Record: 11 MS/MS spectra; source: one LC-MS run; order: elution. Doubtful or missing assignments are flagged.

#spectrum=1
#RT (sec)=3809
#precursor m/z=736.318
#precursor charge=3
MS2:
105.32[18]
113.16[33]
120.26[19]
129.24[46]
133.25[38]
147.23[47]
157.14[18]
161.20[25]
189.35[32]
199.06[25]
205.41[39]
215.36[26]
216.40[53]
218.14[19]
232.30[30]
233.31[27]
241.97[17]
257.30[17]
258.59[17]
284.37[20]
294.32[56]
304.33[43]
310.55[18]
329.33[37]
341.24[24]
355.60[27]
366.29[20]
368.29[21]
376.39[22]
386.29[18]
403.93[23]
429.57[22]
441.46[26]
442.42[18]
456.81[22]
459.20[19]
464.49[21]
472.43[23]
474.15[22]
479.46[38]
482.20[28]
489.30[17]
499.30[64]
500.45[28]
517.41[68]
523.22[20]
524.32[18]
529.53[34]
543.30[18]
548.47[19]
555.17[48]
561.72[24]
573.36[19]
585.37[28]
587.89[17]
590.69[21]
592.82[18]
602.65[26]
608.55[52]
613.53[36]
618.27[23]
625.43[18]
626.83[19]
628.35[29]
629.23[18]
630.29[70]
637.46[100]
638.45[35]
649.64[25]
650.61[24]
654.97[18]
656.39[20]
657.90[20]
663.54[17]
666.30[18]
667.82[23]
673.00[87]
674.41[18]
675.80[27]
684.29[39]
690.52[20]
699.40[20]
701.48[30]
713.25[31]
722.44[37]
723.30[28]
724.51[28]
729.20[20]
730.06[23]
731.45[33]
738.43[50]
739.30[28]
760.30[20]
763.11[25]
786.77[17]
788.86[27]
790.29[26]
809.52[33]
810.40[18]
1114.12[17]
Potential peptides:
  GMSQLITMAC[Carbamidomethyl]GSC[Carbamidomethyl]SNENAFK with an M+1 precursor | strong
  GMSQLITMAC[Carbamidomethyl]GSC[Carbamidomethyl]SN[Deamidated]ENAFK | very weak
A deamidated peptide is hard to tell from a heavier isotope of the unmodified one.
Calculated mass: 2204.9323 Da; Residues the ladder does not order: G1-L5, C10-C13, N17-A18
Assigned peaks (first sequence):
Imm-F	120.26
y1-18	129.24
y1	147.23
a2	161.20
y2	294.32
b4-18	386.29
y4	479.46
b5	517.41
y5	608.55
y11^2	637.46
y12^2	673.00
b13-18^2	690.52
b13^2	699.40
y6	722.44
b7	731.45
y13^2	738.43
y14^2	788.86
y7	809.52
y7 M+1	810.40

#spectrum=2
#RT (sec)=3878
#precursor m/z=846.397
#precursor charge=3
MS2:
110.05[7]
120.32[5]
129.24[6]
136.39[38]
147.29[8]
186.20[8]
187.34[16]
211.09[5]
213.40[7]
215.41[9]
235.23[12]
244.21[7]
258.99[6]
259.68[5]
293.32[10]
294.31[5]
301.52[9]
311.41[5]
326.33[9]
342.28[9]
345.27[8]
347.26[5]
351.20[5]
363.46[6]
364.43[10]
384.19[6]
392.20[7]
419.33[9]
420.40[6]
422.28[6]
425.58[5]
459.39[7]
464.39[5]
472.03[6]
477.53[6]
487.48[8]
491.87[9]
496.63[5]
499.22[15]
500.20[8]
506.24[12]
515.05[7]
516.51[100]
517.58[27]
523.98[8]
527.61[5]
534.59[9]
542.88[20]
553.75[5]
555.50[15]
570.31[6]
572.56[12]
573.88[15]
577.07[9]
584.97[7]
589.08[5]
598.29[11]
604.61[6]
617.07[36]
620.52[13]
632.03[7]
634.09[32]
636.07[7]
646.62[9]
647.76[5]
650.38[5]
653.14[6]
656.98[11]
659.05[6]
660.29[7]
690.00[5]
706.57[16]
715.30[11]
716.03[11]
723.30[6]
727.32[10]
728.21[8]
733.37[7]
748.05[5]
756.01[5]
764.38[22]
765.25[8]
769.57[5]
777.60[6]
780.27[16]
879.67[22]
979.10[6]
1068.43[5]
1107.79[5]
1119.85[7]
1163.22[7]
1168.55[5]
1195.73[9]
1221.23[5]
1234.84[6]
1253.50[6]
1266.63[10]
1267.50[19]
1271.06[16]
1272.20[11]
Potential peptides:
  ITYHPDGPEGQAYEVDFTPPFR with an M+1 precursor | strong
Calculated mass: 2535.1707 Da; Residues the ladder does not order: I1-T2, Y3-D6, G7-G10, D16-T18, P20-R22
Assigned peaks:
Imm-F	120.32
Imm-Y	136.39
a2	187.34
b2	215.41
b6^2	364.43
y3	419.33
y4	516.51
y4 M+1	517.58
b10^2	534.59
b11^2	598.29
b12^2	634.09
b13-18^2	706.57
b6 or y12-17^2	727.32
b14^2	780.27
y7	879.67
y9	1107.79
b11	1195.73
b12	1266.63

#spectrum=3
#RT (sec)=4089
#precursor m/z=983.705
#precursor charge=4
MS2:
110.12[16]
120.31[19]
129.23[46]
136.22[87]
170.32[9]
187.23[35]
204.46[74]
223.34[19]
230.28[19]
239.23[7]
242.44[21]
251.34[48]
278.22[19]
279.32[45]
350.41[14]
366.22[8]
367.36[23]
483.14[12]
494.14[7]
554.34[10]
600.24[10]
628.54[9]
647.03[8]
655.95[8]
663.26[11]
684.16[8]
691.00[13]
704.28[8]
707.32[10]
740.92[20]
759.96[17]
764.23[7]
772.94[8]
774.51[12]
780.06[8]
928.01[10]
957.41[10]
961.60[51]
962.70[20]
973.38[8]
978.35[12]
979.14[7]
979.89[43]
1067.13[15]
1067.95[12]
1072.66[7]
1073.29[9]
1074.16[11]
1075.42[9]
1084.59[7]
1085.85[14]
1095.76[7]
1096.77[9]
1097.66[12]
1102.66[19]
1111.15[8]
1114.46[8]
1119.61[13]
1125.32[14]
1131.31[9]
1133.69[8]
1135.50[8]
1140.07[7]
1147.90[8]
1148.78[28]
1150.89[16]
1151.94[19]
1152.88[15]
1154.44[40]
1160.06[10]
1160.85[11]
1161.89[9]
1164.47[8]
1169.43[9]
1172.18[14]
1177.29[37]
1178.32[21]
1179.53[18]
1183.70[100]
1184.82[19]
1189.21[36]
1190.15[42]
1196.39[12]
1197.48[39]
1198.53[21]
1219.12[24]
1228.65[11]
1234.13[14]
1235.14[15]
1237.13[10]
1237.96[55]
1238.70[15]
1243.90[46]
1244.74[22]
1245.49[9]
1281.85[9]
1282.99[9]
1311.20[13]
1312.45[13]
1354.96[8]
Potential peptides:
  DYFGAHTYELLTKPGEFIHTNWTGHGGSVSSSSYNA with an M+1 precursor | moderate
Assigned peaks:
Imm-H	110.12
Imm-F	120.31
Imm-Y	136.22
y2-17	187.23
y2	204.46
a2	251.34
b2	279.32
y3	367.36
b5	554.34
y6	628.54
b11^2 or y14^2	655.95
b29^3	1073.29
b9	1084.59
y21^2	1119.61
b31^3	1131.31
b33^3	1189.21
y25^2 or b22^2	1311.20

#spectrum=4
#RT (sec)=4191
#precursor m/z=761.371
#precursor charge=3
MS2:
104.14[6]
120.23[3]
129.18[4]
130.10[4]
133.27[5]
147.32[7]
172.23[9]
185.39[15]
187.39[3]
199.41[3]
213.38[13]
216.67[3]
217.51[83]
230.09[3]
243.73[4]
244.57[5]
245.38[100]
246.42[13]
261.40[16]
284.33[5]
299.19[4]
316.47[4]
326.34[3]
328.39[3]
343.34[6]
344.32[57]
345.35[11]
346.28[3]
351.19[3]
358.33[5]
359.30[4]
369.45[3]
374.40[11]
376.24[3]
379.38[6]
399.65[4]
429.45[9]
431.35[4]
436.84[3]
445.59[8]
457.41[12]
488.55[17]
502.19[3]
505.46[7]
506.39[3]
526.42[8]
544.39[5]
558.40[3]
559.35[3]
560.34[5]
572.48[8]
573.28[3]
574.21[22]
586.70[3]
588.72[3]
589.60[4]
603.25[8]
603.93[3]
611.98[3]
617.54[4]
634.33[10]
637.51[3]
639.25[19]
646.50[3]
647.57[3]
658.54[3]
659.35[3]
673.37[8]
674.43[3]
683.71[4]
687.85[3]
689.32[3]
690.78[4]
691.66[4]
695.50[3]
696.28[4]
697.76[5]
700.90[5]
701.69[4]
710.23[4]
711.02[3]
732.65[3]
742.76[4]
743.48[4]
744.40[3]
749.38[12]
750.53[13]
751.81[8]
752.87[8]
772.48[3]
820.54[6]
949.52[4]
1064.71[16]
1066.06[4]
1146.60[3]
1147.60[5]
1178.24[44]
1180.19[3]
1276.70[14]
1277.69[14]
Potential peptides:
  AAHVFFTDSC[Carbamidomethyl]PDALFN[Deamidated]ELVK | strong
  AAHVFFTDSC[Carbamidomethyl]PDALFNELVK with an M+1 precursor | very weak
A deamidated peptide is hard to tell from a heavier isotope of the unmodified one.
Calculated mass: 2281.0725 Da; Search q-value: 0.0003; Residues the ladder does not order: A1-V4, T7-D8, S9-C10, D12-L14, F15-N16, E17-V19
Assigned peaks (first sequence):
Imm-F	120.23
y1	147.32
b4	379.38
b8^2	445.59
y4	488.55
b5	526.42
y10^2	574.21
b11^2	617.54
b6	673.37
b6 M+1	674.43
y6	750.53

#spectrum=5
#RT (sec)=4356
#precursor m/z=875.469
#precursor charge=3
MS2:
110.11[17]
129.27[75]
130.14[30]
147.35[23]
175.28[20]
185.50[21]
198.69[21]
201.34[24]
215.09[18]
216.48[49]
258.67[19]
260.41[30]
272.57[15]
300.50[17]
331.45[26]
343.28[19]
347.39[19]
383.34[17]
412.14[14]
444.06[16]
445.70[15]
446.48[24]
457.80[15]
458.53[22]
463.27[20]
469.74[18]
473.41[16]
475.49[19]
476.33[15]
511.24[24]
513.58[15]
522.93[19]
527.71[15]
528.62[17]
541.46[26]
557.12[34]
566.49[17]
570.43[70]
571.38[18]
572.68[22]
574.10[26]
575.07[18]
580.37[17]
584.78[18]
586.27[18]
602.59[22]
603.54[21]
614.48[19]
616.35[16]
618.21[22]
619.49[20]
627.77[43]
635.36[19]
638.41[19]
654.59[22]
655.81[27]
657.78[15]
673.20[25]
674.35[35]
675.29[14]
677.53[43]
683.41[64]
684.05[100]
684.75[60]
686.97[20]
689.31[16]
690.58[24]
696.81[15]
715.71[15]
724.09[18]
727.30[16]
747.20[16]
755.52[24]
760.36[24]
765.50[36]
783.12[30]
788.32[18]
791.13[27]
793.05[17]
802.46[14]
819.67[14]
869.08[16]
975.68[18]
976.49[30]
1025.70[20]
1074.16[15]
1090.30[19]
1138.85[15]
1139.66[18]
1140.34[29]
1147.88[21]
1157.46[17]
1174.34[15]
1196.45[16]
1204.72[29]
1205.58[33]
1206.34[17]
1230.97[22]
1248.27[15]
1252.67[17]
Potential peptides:
  SKDDQVTVIGAGVTLHEALAAAESLK with an M+1 precursor | strong
Calculated mass: 2622.3865 Da; Residues the ladder does not order: S1-K2, D4-V6, T7-I9, G12-V13, T14-L15, H16-E23
Assigned peaks:
Imm-H	110.11
y1-18	129.27
y1	147.35
b2	216.48
y2	260.41
b3	331.45
y3	347.39
y11^2	570.43
y18^3 or b17^3	584.78
y13^2	677.53
y15^2	755.52
y23^3	765.50
y16^2	791.13
y8 or b16-18^2	802.46
y17^2	819.67
y20^2	976.49
b10-18 or y21^2	1025.70
y24^2	1204.72

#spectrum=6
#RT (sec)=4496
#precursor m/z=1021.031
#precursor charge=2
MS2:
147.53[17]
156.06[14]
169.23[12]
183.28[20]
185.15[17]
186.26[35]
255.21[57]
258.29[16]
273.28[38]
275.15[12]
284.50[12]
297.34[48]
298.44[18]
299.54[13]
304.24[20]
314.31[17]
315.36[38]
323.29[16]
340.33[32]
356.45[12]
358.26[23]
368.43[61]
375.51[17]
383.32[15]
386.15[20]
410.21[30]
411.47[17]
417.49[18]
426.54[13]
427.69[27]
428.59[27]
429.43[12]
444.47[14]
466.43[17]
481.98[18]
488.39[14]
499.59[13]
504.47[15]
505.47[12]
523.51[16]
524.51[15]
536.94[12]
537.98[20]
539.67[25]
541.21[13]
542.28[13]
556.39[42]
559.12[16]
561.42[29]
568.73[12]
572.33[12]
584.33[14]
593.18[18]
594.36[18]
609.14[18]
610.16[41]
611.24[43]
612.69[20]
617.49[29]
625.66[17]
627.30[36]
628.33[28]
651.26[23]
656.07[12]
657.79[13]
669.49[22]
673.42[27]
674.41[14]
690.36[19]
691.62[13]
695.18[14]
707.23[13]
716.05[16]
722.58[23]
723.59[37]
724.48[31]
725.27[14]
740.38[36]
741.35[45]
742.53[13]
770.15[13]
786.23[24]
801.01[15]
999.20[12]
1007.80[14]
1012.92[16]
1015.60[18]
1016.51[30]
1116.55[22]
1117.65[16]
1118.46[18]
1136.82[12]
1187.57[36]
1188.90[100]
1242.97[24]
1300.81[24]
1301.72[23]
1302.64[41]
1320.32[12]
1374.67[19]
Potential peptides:
  EANLQ[Deamidated]ALIATGGDINAAIER | very weak
  EANLQALIATGGDIN[Deamidated]AAIER | very weak
  EANLQALIATGGDINAAIER with an M+1 precursor | very weak
Assigned peaks (first sequence):
y2	304.24
b3	315.36
b4-18	410.21
y4	488.39
y5-17	542.28
y5 or y11^2	559.12
b6-18	610.16
b6-17	611.24
y6	673.42
y6 M+1	674.41
b7	741.35
b7 M+1	742.53
y10	1015.60
y11	1116.55
y11 M+1	1117.65
y12	1187.57
y13	1300.81
y13 M+1	1301.72

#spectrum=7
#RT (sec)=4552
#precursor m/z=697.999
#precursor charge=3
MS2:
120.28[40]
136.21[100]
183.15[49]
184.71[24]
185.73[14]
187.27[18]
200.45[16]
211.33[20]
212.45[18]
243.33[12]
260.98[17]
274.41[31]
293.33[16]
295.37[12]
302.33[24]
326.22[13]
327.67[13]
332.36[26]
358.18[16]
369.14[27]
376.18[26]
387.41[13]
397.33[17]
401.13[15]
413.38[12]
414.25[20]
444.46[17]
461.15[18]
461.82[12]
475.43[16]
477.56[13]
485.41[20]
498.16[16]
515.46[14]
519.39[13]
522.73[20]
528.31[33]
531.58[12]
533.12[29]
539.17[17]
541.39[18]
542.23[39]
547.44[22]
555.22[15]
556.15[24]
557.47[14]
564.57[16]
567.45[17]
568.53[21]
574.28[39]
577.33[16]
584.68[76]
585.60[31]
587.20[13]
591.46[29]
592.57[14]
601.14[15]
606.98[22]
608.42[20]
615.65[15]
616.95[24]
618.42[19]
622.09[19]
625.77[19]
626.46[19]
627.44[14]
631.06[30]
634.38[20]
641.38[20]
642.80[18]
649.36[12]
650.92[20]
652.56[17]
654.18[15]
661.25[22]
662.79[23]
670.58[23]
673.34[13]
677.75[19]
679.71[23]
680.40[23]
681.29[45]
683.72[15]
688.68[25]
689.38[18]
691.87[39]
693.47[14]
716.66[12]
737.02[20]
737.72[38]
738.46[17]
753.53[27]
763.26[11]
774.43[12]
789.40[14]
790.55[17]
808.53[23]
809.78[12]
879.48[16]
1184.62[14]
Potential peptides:
  VN[Deamidated]AQAAAYEYMAAYIENAK | moderate
  VNAQAAAYEYMAAYIENAK with an M+1 precursor | very weak
  VNAQ[Deamidated]AAAYEYMAAYIENAK | very weak
Assigned peaks (first sequence):
Imm-Y	136.21
y3	332.36
b4	414.25
y4	461.15
b5	485.41
b10^2	542.23
y5	574.28
b12^2 or y11-18^2	642.80
y6	737.72
b8 or y7-18	790.55
y7	808.53
y8	879.48

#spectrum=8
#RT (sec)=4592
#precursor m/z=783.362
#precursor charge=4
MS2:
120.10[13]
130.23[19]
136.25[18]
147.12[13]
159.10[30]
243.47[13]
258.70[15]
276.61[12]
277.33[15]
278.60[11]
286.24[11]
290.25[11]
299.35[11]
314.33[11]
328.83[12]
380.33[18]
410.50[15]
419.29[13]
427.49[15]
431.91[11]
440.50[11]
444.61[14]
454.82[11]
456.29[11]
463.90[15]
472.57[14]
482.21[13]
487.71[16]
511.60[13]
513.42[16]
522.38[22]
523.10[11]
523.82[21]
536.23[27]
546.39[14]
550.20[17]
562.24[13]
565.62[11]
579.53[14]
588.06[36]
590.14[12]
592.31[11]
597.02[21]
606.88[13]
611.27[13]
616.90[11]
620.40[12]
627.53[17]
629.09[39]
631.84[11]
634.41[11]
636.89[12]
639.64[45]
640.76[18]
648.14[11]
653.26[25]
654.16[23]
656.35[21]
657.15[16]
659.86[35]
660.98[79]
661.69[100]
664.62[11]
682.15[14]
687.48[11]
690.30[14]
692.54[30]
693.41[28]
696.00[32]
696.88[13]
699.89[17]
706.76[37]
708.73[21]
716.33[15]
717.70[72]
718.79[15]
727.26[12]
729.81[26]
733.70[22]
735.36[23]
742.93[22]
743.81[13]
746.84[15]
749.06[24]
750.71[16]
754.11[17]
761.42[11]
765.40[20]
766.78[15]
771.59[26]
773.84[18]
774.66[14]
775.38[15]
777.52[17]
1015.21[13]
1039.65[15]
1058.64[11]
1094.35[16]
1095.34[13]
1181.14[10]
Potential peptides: unknown

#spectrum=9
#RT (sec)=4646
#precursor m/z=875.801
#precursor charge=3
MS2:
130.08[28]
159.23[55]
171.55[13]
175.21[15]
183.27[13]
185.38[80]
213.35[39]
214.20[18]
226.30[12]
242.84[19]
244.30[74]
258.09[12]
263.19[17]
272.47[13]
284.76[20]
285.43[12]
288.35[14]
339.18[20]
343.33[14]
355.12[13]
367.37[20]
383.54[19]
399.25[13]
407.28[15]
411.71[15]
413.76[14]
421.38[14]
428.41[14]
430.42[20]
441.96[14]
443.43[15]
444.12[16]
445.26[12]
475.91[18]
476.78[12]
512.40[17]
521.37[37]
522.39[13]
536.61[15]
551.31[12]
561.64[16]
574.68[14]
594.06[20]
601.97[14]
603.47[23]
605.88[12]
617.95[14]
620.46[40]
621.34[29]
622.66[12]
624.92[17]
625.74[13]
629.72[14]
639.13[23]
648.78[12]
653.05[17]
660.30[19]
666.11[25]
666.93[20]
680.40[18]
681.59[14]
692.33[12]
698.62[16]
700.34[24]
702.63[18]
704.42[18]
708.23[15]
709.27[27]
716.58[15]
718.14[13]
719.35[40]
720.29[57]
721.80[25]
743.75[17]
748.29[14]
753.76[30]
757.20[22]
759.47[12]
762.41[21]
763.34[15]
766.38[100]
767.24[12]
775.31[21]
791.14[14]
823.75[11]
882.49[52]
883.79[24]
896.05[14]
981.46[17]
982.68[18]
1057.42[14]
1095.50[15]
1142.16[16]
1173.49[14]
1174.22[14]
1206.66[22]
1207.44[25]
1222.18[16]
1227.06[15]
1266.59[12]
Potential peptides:
  LVEGILHAPDAGWGN[Deamidated]LVYVVNYPK | weak
  LVEGILHAPDAGWGNLVYVVNYPK with an M+1 precursor | very weak
A deamidated peptide is hard to tell from a heavier isotope of the unmodified one.
Assigned peaks (first sequence):
Imm-W	159.23
a2	185.38
b2	213.35
y2	244.30
b4	399.25
y3	407.28
b5	512.40
y4	521.37
y4 M+1	522.39
y5	620.46
b13^2	680.40
b14^2	709.27
y6	719.35
b7 or y21^3	762.41
b15^2	766.38
y14^2	791.14
y7	882.49
y8	981.46
y22^2	1207.44
y11	1266.59

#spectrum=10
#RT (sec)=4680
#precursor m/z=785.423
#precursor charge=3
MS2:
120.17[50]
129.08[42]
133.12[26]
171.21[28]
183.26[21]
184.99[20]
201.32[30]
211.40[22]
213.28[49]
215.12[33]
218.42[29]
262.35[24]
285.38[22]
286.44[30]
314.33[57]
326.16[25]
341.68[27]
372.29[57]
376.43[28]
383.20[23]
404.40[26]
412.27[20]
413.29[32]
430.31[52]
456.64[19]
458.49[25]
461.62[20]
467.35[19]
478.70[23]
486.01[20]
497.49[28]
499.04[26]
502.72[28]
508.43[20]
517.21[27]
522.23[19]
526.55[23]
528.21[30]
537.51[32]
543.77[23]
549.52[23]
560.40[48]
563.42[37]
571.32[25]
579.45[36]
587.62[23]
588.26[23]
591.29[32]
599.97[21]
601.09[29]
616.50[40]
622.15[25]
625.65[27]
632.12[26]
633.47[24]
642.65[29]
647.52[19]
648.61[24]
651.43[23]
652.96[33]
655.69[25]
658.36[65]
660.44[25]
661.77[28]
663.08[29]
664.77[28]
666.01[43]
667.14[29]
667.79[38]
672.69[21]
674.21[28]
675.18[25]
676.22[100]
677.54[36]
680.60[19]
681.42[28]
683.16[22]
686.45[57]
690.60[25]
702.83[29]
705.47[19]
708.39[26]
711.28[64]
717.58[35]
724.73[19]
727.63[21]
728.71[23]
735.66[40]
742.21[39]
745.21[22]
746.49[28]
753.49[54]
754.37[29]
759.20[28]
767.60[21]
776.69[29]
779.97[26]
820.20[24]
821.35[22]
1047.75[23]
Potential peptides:
  IGVDNHVLPLDC[Carbamidomethyl]VTLQ[Deamidated]TFLAK | strong
  IGVDNHVLPLDC[Carbamidomethyl]VTLQTFLAK with an M+1 precursor | very weak
A deamidated peptide is hard to tell from a heavier isotope of the unmodified one.
Calculated mass: 2353.2352 Da; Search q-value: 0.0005; Residues the ladder does not order: I1-G2, V3-P9, L10-D11, V13-T14, T17-K21
Assigned peaks (first sequence):
Imm-F	120.17
y1-18	129.08
b2	171.21
y5	579.45
b11^2	587.62
y10^2	591.29
b12^2	667.79
y12^2	705.47
y6	708.39
b14^2	767.60

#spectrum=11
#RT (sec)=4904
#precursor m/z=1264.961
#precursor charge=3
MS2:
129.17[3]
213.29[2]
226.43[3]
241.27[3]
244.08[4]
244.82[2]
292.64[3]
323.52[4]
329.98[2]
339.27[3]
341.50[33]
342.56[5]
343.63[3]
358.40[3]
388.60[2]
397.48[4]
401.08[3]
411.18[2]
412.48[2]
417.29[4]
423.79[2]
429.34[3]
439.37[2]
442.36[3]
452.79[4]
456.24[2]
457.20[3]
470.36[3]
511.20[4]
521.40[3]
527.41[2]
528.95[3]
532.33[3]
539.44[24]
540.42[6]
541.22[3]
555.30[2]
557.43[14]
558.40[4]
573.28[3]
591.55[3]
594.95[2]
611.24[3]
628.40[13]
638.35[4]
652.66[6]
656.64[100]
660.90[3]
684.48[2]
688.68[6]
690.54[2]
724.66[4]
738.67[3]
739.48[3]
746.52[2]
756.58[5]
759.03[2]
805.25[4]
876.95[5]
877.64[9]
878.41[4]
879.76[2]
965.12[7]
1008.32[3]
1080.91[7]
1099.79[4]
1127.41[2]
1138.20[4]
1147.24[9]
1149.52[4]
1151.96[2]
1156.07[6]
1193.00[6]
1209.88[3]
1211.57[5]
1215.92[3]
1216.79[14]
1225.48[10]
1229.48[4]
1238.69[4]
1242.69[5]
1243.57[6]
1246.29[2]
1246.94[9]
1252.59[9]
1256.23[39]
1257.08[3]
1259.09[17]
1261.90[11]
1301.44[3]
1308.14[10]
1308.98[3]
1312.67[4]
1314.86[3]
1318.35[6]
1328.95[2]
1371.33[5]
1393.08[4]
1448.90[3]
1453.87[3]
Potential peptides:
  KAEEVVPPAMYQFSQYVC[Carbamidomethyl]QQTGLEMPQLPTPPK with an M+1 precursor | very weak
  KAEEVVPPAMYQFSQYVC[Carbamidomethyl]Q[Deamidated]QTGLEMPQLPTPPK | very weak
  KAEEVVPPAMYQFSQ[Deamidated]YVC[Carbamidomethyl]QQTGLEMPQLPTPPK | very weak
  KAEEVVPPAMYQFSQYVC[Carbamidomethyl]QQ[Deamidated]TGLEMPQLPTPPK | very weak
Assigned peaks (first sequence):
y3	341.50
y4	442.36
y5	539.44
b5	557.43
b5 M+1	558.40
y6	652.66
b6	656.64
y8	877.64
y20^2	1151.96
b11	1215.92
y21^2	1225.48
precursor-18^3	1259.09
y12	1308.14
y12 M+1	1308.98

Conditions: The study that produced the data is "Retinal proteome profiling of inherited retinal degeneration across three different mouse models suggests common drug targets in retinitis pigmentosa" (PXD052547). Species: Mus musculus. Recorded for this sample: material: retina; genotype: RhoP23H/WT heterozygous; health: retinitis pigmentosa model (autosomal dominant). Enzymatic digestion was performed using trypsin. Acquired on Orbitrap Fusion Lumos with HCD. Low-resolution MS/MS; allow 0.5 m/z on fragment masses.